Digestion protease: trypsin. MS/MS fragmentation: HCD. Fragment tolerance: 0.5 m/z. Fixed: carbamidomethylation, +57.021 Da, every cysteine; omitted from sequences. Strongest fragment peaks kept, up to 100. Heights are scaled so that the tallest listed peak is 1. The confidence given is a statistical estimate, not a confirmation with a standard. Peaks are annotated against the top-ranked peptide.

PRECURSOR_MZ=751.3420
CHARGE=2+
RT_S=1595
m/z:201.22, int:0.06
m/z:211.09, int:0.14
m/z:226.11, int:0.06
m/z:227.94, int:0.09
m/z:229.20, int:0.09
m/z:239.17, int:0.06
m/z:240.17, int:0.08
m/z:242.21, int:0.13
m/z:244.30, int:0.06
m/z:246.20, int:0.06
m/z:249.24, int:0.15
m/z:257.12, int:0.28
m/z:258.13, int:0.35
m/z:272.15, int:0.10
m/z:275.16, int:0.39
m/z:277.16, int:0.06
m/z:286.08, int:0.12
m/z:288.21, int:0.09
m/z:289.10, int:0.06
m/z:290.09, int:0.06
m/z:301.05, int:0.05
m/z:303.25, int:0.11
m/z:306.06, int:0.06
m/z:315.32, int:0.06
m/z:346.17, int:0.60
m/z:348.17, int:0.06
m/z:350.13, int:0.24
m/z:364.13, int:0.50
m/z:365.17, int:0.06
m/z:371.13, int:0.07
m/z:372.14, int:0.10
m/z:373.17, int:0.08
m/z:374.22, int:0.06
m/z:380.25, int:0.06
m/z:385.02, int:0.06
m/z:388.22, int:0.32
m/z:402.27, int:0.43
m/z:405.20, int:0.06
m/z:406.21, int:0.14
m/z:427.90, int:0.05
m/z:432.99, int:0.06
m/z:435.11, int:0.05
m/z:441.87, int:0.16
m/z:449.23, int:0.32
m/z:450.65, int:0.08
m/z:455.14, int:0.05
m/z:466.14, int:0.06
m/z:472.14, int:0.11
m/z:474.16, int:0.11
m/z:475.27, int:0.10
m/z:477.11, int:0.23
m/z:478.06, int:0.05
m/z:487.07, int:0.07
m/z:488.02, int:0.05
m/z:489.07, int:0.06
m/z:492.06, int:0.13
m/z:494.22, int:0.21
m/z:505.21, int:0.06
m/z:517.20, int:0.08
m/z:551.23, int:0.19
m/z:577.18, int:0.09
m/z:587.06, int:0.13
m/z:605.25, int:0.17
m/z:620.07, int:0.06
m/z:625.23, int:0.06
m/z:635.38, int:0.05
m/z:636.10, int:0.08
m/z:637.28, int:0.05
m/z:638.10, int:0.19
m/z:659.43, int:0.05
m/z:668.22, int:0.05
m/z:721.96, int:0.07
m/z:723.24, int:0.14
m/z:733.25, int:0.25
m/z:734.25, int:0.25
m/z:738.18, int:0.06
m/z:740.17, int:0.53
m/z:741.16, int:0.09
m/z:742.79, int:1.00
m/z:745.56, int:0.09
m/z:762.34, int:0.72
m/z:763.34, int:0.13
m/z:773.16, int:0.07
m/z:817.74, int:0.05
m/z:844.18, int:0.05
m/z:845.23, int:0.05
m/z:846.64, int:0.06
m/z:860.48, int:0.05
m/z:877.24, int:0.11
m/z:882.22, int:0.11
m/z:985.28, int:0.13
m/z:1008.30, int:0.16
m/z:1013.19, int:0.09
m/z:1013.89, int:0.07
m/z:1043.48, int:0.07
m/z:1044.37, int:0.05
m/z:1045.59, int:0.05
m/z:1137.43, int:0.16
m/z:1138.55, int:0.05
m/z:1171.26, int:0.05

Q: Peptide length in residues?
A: Length: 13 residues.

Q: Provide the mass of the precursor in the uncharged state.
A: 1500.669 Da, where the mass equals 2 times (m/z − 1.00728).

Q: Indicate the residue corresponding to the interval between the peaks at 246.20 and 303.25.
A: They sit 57.05 apart, and that matches glycine (G) (residue mass 57.02).

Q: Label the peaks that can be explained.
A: y(2) +AR 246.20 | y(3) +G 303.25 | y(6)^2 +AMW 346.17 | y(7) +A 762.34 | y(8) +D 877.24 | y(9) +M 1008.30 | y(10) +E 1137.43 | b(3) +RAH 365.17 | b(4) +E 494.22 | b(5) +M 625.23 | b(6) +D 740.17 | b(7)^2 +A 406.21 | b(8) +A 882.22 | b(8)^2 441.87 | y(3)-NH3 286.08 | y(4)-NH3 472.14 | b(2)-NH3 211.09 | b(3)-NH3 348.17 | b(4)-NH3 477.11 | b(6)-NH3 723.24 | a(4) 466.14 | b(4)-NH3 M+1 478.06 | b(6) M+1 741.16 | y(7) M+1 763.34 | y(10) M+1 1138.55

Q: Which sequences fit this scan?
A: RAHEMDAAMWGAR
Reliability: 99%

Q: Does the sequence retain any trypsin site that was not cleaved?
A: 1 altogether: after R1.